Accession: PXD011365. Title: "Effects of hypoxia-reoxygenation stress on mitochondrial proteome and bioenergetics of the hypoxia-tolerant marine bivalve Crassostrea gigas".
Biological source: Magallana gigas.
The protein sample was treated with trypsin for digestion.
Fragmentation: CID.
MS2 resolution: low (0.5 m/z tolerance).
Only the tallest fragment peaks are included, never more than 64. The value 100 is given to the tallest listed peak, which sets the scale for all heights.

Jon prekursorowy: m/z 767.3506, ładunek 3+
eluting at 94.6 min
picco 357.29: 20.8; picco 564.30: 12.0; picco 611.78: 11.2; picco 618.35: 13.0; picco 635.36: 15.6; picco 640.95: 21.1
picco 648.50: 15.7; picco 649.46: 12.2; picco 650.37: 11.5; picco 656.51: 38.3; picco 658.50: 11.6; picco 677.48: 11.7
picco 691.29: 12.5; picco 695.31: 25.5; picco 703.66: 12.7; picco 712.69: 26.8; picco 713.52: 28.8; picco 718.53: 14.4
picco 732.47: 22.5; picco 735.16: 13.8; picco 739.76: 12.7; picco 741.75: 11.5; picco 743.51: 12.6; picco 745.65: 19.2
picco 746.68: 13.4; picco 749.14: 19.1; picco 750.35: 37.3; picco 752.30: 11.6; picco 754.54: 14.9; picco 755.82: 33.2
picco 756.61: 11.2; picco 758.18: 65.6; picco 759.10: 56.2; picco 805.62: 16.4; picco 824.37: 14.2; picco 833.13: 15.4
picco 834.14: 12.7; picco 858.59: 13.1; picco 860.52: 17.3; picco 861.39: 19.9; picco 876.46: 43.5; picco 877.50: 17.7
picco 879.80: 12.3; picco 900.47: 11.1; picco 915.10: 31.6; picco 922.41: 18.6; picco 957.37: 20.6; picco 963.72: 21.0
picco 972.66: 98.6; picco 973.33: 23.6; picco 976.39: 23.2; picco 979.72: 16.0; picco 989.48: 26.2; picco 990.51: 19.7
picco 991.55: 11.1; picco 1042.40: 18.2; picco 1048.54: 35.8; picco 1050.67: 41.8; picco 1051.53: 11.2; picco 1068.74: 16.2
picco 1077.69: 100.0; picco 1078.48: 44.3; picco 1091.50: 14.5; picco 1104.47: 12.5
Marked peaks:
mz,ion
357.29,y3 +PIK
618.35,y5 +NM[Oxidation]
732.47,y6 +N
861.39,y7 +E
976.39,y8 +D
656.51,y11 2+ +DGY
915.10,y15 2+
979.72,y16 2+ +E
1050.67,y18 2+ +AA
635.36,b6
876.46,b8 +QI
989.48,b9 +I
1104.47,b10 +D
972.66,b17 2+
1077.69,b19 2+ +PI
877.50,b8 isotope
990.51,b9 isotope
What it could be:
  AEAAEYQIIDGYDENNM[Oxidation]PIK	confident
PTMs: oxidation on M17
Formula: C99H150N24O37S
Calculated monoisotopic mass: 2299.0314 Da
Stretches of unproven order: A1-E2, Q7-I8, G11-Y12, N16-M17, P18-I19